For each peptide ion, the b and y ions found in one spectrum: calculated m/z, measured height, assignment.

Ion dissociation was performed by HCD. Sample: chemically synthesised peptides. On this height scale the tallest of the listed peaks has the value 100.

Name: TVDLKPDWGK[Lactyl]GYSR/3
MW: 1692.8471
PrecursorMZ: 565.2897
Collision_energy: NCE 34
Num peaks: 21
175.119 19 y1
201.123 41 b2
262.151 4 y2
316.150 8 b3
341.680 1 y5^2
425.214 3 y3
429.234 1 b4
482.236 29 y4
569.270 13 y9^2
633.317 13 y10^2
682.352 8 y5
689.859 3 y11^2
739.373 17 y6
747.373 8 y12^2
769.409 1 b7
796.907 1 y13^2
925.453 29 y7
1012.510 2 b9
1040.480 9 y8
1137.532 100 y9
1265.627 3 y10

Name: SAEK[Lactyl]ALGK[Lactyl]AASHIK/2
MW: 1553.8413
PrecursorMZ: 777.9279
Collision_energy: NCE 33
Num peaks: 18
147.113 15 y1
159.076 15 b2
260.197 11 y2
288.119 10 b3
397.256 17 y3
484.288 17 y4
488.235 24 b4
555.325 18 y5
559.272 27 b5
626.362 30 y6
634.372 6 y11^2
672.356 9 b6
826.478 18 y7
883.500 100 y8
996.584 72 y9
1067.621 65 y10
1071.568 4 b10
1267.737 11 y11

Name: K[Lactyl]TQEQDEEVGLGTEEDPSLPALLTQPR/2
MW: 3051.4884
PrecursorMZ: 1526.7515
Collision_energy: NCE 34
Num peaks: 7
175.119 21 y1
272.172 32 y2
430.230 18 b3
501.278 18 y4
614.362 17 y5
895.536 98 y8
1192.705 100 y11

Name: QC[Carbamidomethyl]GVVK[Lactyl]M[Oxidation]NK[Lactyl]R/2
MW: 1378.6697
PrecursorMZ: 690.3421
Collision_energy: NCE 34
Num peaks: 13
175.119 24 y1
346.118 28 b3
375.235 14 y2
418.718 13 y5^2
468.253 13 y6^2
489.278 34 y3
546.297 3 y8^2
636.313 62 y4
836.429 100 y5
935.498 99 y6
1005.449 1 b8
1034.566 11 y7
1091.588 53 y8

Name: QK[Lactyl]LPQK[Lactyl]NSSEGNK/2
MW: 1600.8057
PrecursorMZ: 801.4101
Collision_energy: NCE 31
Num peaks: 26
147.113 9 y1
261.156 5 y2
318.177 13 y3
329.182 72 b2
434.250 1 b6^2
442.266 40 b3
447.220 5 y4
532.254 2 y9^2
534.252 6 y5
539.319 3 b4
580.781 44 y10^2
621.284 10 y6
637.323 9 y11^2
667.377 1 b5
735.327 20 y7
867.493 1 b6
935.443 15 y8
981.536 1 b7
1063.501 4 y9
1068.568 1 b8
1160.554 100 y10
1273.638 21 y11
1284.643 1 b10
1341.664 1 b11
1455.707 1 b12
1473.754 1 y12